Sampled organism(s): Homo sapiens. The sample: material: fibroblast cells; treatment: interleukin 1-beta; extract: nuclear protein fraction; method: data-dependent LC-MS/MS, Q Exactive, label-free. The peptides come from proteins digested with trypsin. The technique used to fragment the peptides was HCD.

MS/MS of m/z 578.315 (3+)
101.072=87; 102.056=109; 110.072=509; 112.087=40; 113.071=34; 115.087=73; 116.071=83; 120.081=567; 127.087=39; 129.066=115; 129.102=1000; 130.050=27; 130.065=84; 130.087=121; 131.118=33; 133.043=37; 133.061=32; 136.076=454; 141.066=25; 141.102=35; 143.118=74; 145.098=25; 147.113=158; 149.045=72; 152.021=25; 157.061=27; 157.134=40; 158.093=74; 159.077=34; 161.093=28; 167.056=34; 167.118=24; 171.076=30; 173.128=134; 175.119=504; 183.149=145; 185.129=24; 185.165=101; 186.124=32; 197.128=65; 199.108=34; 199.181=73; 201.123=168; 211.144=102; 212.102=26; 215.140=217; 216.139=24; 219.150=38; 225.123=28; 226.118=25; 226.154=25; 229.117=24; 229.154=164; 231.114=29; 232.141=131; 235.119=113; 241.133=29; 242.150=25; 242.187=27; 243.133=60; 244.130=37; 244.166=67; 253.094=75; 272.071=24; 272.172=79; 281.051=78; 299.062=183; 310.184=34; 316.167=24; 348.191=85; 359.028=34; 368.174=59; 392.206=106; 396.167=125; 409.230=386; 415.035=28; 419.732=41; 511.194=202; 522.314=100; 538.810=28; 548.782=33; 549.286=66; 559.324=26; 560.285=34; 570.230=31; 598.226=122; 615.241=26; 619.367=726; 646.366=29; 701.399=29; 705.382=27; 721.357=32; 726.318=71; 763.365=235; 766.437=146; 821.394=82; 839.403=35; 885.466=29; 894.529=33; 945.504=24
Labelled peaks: 101.072 = Imm-Q, 110.072 = Imm-H, 112.087 = Imm-R-NH3, 120.081 = Imm-F, 158.093 = y1-NH3, 175.119 = y1, 231.114 = a2, 310.184 = y5²⁺, 368.174 = a3, 392.206 = y3-NH3, 396.167 = b3, 409.230 = y3, 511.194 = b4, 522.314 = y4, 548.782 = b9-H2O²⁺, 570.230 = a5, 598.226 = b5, 619.367 = y5, 726.318 = b6, 766.437 = y6, 821.394 = b7-H2O, 839.403 = b7, 894.529 = y7
First choice: [Gln->pyro-Glu]-QFHDSKIKFPLPHR, probability 0.99
Mods: cyclisation to pyroglutamate on the N-terminus | Molecular formula: C82H121N23O19 | Share of listed intensity explained: 40% | Organism: Homo sapiens | Order not shown by the fragments: Q1-H3, P12-H13